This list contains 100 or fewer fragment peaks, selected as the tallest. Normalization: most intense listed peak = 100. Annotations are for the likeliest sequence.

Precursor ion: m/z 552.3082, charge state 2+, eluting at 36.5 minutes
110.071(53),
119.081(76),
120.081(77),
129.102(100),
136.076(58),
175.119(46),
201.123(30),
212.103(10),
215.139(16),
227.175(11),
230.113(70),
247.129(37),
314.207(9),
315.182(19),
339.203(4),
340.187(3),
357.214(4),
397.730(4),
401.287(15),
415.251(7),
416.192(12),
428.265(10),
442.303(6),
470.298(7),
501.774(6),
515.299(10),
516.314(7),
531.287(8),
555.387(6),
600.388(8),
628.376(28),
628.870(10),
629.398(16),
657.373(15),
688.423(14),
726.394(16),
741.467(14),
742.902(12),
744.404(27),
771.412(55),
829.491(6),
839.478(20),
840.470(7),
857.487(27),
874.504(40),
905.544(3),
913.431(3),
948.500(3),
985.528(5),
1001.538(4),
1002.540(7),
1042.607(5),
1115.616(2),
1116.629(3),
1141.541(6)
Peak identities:
- b2, 230.113
- y7, 874.504
- y2, 247.129
- b7, 857.487
- b6, 744.404
- b7-18, 839.478
- b6-18, 726.394
- b5, 657.373
- y6, 688.423
- b3, 416.192
- b2-18, 212.103
- WKL internal, 428.265
- WKLS internal, 515.299
- LSL internal, 314.207
- a7, 829.491
- KLSL internal, 442.303
- y8-17, 985.528
Top candidate: TQWKLSLLD
Confidence: very high
PTMs: none
Monoisotopic mass: 1102.6023 Da
Explained intensity: 31%
Bond coverage: 5 of 8
Protein's organism: Homo sapiens
Residues the ladder does not order: T1-Q2, K4-L5, L8-D9

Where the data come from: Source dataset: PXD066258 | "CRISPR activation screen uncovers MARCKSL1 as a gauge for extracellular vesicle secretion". Sample from Homo sapiens. Protein cleavage by trypsin. MS/MS fragmentation: HCD.